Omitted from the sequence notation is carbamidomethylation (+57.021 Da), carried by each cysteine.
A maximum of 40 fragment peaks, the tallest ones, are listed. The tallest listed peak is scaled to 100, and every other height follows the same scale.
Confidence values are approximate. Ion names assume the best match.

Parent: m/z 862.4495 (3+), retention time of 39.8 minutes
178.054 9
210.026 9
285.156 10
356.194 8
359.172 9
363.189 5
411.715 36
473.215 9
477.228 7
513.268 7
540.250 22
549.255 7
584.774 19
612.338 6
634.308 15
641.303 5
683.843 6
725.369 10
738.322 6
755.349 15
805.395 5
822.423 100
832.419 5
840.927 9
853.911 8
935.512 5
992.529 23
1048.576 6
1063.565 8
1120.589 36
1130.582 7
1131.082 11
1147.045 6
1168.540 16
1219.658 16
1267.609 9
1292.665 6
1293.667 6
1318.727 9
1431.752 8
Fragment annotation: 725.369 y_7 | 363.189 y_7(2+) | 822.423 y_8 | 411.715 y_8(2+) | 935.512 y_9 | 992.529 y_10 | 1063.565 y_11 | 1120.589 y_12 | 1219.658 y_13 | 1318.727 y_14 | 359.172 b_3 | 473.215 b_4 | 641.303 b_6 | 755.349 b_7 | 1168.540 b_12 | 1267.609 b_13 | 805.395 y_8-NH3 | 738.322 b_7-NH3 | 285.156 int. VGAG | 513.268 int. PTSGAV
Leading candidate: NPFNPANPTSGAVVVGAGLPPTGTHGR (80%); PNFNPANPTSGAVVVGAGLPPTGTHGR (20%)
Two adjacent residues could be the other way round.

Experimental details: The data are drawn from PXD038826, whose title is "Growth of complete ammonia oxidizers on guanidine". The biological source of the sample is Candidatus Nitrospira inopinata. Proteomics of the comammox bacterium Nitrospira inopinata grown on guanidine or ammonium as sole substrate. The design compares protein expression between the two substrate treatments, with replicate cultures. The proteins had been digested by trypsin. Spectra from Q Exactive HF, fragmentation method HCD.